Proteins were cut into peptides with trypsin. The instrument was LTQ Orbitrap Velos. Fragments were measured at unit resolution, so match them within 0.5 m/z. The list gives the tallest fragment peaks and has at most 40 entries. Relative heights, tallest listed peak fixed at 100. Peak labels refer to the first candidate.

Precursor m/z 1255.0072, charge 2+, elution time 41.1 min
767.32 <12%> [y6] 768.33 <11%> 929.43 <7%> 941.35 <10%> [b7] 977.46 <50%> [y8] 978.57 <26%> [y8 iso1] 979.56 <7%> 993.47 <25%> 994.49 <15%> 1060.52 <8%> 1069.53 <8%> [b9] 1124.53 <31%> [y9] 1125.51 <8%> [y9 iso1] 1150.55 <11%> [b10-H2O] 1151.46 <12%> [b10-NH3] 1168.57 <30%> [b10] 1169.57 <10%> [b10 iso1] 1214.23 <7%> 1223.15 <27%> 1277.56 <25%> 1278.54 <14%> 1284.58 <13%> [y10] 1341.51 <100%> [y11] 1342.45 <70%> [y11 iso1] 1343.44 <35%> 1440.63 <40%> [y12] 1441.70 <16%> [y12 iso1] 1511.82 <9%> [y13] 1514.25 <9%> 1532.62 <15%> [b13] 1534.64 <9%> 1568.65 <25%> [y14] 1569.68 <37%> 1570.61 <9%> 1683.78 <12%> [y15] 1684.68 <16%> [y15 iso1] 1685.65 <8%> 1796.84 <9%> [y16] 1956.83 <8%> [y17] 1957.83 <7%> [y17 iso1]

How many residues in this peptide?
The peptide is 21 residues long.

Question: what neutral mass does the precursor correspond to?
(m/z − 1.00728) × 2 = 2508.000 Da.

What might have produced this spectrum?
YQC[Carbamidomethyl]TC[Carbamidomethyl]LDGAVGC[Carbamidomethyl]M[Oxidation]PLC[Carbamidomethyl]SMDVR
ID confidence: firm

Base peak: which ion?
m/z 1341.51, ion y11, the last 11 residues (GCMPLCSMDVR), charge 1+.